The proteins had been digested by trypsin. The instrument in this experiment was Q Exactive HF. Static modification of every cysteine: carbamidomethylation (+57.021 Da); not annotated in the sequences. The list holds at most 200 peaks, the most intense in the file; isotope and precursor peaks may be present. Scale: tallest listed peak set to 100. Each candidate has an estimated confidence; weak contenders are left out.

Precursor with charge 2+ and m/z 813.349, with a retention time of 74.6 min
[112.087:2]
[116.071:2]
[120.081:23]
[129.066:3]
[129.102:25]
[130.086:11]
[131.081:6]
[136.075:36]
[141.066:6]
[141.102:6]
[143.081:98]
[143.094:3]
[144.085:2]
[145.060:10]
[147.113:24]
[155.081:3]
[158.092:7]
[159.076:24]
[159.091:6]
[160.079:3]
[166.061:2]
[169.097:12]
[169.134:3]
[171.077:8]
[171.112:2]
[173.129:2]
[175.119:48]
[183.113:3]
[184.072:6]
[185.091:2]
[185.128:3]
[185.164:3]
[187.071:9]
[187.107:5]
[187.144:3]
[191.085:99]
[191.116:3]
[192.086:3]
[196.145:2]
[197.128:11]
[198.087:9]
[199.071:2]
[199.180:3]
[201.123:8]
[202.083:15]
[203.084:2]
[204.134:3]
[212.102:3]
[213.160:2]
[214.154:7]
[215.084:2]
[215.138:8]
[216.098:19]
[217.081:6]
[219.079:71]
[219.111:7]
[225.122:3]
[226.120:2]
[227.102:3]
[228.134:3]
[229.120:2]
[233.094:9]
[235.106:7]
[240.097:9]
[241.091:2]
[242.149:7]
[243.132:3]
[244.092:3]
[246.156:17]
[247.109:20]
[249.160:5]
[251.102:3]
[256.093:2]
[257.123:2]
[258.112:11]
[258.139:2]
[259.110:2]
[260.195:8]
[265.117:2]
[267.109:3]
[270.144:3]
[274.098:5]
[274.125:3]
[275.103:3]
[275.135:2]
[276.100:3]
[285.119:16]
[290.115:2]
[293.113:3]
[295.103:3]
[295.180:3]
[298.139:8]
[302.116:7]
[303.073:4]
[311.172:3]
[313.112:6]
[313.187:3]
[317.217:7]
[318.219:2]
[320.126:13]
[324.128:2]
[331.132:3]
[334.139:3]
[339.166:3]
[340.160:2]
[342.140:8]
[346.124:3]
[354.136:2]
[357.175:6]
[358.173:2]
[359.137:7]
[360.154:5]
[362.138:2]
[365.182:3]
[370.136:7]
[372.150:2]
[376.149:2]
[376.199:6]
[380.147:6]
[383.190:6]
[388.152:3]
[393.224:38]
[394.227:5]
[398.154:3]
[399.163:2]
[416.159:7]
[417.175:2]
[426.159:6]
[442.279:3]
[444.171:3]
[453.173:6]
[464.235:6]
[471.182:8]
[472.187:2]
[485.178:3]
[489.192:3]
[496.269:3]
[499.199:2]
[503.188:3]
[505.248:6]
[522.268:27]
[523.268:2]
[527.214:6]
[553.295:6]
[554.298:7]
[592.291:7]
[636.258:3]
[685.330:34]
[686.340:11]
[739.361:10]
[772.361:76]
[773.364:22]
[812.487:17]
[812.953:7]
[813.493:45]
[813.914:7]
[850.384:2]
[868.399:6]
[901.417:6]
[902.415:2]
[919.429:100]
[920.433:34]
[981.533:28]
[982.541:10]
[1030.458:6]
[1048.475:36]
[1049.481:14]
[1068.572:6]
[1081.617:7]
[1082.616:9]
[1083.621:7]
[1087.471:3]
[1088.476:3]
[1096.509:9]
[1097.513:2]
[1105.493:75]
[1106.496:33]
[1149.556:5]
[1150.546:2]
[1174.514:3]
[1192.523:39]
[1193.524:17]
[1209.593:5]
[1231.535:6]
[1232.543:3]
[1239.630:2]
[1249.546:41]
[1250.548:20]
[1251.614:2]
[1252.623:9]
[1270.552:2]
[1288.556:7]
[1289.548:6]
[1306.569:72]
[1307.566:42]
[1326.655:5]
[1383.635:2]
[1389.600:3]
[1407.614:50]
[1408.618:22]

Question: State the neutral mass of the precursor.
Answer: 1624.683 Da, calculated as (m/z − 1.00728) × 2.

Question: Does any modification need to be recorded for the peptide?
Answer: No modifications to list.

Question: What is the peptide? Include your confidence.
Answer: SMTGGSGEFSYEFAR
Confidence in the match: 0.99

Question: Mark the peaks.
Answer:
112.087  imm. R-NH3
120.081  imm. F
131.081  int. TG-CO
136.075  imm. Y
141.066  int. TG-H2O
145.060  int. GS
158.092  y1-NH3
159.076  int. TG
160.079  int. TG iso1
175.119  y1
184.072  int. GGS-H2O
187.071  int. GE
191.085  a2
191.116  int. FA-CO
192.086  a2 iso1
198.087  int. TGG-H2O
202.083  int. GGS
203.084  int. GGS iso1
215.084  int. MT-H2O
216.098  int. TGG
219.079  b2
219.111  int. FA
233.094  int. MT
235.106  int. FS
246.156  y2
251.102  int. SY
265.117  int. YE-CO
275.103  int. YE-H2O
290.115  int. MTG
293.113  int. YE
302.116  b3-H2O
320.126  b3
334.139  int. GEF
359.137  b4-H2O
376.199  y3-NH3
380.147  int. SYE
393.224  y3
394.227  y3 iso1
416.159  b5-H2O
503.188  b6-H2O
522.268  y4
523.268  y4 iso1
527.214  int. EFSY
685.330  y5
772.361  y6
773.364  y6 iso1
901.417  y7-H2O
902.415  y7-H2O iso1
919.429  y7
920.433  y7 iso1
1030.458  y8-H2O
1048.475  y8
1049.481  y8 iso1
1105.493  y9
1106.496  y9 iso1
1174.514  y10-H2O
1192.523  y10
1193.524  y10 iso1
1231.535  y11-H2O
1232.543  y11-H2O iso1
1249.546  y11
1250.548  y11 iso1
1288.556  y12-H2O
1289.548  y12-H2O iso1
1306.569  y12
1307.566  y12 iso1
1389.600  y13-H2O
1407.614  y13
1408.618  y13 iso1

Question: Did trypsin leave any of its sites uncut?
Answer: There are none.

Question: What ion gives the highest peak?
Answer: The ion y7 accounts for m/z 919.429: the last 7 residues (FSYEFAR), charge 1+.

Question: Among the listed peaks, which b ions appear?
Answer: b2 and b3.